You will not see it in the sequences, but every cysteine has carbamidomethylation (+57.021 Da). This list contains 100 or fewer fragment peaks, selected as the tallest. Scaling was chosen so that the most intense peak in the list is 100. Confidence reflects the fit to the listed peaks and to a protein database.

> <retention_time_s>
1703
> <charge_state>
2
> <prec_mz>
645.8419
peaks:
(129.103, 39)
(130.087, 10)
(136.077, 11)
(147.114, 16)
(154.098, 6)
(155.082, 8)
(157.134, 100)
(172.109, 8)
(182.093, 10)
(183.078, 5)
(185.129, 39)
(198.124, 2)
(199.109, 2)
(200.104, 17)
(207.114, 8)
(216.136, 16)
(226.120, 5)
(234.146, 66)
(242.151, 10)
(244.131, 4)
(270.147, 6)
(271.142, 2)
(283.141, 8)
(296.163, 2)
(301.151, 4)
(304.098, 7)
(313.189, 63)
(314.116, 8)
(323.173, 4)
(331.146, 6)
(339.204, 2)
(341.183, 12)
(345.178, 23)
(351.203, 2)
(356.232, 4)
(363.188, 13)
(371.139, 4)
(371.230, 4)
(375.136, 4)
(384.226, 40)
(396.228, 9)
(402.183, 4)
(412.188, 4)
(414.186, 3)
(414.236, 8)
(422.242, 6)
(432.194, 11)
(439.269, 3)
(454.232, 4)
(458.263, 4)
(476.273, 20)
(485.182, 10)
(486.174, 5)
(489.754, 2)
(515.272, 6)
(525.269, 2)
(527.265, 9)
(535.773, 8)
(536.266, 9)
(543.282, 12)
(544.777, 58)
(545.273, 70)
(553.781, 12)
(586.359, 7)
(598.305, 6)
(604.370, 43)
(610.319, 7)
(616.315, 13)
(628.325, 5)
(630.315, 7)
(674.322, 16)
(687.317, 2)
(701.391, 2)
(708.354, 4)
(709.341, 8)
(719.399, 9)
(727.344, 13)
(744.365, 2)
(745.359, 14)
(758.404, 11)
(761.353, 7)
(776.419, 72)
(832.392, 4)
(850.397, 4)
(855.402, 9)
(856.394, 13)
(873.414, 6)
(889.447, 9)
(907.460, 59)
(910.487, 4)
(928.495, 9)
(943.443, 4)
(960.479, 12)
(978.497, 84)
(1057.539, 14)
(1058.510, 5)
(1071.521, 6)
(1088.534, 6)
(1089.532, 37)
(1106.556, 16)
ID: AIQAMGDKIESK (confident)
Modified residues: none
Elemental formula: C54H95N15O19S
Mass error: +3.3 ppm
Intensity explained: 76%
Cleavages seen: 11 of 11
Source protein: Propionyl-CoA carboxylase alpha chain, mitochondrial (PCCA, P05165)
Neutral mass: 1289.669 Da
Residues whose order the peaks leave open: none
Matched peaks: 157.13 is a2+; 978.50 is y9+; 776.42 is y7+; 545.27 is y10-NH3++; 234.15 is y2+; 313.19 is b3+; 907.46 is y8+; 544.78 is y10-H2O++; 604.37 is y5+; 384.23 is b4+; 129.10 is y1-H2O+; 185.13 is b2+; 1089.53 is y10-NH3+; 345.18 is y3-H2O+; 476.27 is y4+; 200.10 is int QA; 1106.56 is y10+; 147.11 is y1+; 216.14 is y2-H2O+; 1057.54 is b10+; 363.19 is y3+; 960.48 is y9-H2O+; 553.78 is y10++; 432.19 is int MGDK; 758.40 is y7-H2O+; 242.15 is int IQ; 130.09 is y1-NH3+; 889.45 is y8-H2O+; 928.50 is b9+; 719.40 is y6+; 172.11 is int QA-CO; 414.24 is int GDKI; 586.36 is y5-H2O+; 610.32 is y11++; 304.10 is int MGD; 515.27 is b5+; 331.15 is int QAM; 910.49 is b9-H2O+; 375.14 is int AMGD; 458.26 is y4-H2O+; 244.13 is int DK; 454.23 is y8++; 371.23 is int KIE; 301.15 is int GDK; 356.23 is a4+; 296.16 is b3-NH3+; 489.75 is y9++; 687.32 is b7+; 701.39 is y6-H2O+

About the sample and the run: Biological source: Homo sapiens. How were the ions fragmented? By HCD.